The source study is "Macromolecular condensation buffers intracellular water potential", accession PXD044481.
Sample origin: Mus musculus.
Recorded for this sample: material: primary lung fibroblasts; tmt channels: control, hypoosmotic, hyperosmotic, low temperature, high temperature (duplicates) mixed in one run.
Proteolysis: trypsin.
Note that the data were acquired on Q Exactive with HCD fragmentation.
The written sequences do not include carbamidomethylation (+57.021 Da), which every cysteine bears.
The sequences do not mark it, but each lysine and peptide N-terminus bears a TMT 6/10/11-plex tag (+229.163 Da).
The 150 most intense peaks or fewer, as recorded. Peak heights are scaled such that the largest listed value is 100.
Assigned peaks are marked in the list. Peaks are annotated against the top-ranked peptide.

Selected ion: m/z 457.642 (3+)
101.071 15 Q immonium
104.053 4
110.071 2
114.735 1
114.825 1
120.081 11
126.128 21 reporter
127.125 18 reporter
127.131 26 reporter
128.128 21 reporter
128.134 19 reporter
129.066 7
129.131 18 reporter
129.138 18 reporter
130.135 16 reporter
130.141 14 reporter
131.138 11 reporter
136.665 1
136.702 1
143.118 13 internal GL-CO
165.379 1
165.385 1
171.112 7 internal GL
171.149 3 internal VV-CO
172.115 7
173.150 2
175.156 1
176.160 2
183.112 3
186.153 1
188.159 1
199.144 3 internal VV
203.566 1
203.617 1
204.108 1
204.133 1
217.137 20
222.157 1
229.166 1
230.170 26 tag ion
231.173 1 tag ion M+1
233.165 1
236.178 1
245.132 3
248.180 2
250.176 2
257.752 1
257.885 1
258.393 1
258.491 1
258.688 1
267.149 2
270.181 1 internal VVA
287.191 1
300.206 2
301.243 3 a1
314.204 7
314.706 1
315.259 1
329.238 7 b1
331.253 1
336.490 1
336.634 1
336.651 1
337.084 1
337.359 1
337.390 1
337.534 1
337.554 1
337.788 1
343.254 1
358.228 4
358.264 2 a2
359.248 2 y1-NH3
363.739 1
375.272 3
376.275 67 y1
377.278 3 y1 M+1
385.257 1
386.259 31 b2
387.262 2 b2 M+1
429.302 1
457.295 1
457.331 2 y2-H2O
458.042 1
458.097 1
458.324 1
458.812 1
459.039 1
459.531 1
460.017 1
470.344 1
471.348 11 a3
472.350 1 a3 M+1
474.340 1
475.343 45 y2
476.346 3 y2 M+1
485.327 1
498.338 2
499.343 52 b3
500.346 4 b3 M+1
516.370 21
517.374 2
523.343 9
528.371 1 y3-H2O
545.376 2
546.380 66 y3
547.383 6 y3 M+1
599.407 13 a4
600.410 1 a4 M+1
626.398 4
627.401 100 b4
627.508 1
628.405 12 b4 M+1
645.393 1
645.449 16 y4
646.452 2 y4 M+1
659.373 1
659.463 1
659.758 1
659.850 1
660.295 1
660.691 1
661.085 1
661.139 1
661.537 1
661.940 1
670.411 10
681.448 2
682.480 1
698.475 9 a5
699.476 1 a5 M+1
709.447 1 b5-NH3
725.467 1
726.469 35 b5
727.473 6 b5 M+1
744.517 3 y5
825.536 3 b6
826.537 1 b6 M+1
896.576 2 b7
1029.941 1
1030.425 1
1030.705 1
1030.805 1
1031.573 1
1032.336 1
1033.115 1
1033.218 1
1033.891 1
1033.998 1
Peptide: VGLQVVAVK - 0.99
Modifications: only the fixed ones | Formula: C58[13C]8H117N13[15N]2O15 | Monoisotopic mass: 1369.9063 Da | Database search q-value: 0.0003 | Protein: 60 kDa heat shock protein, mitochondrial (Hspd1, P63038) | Organism: Mus musculus | Residues whose order the peaks leave open: none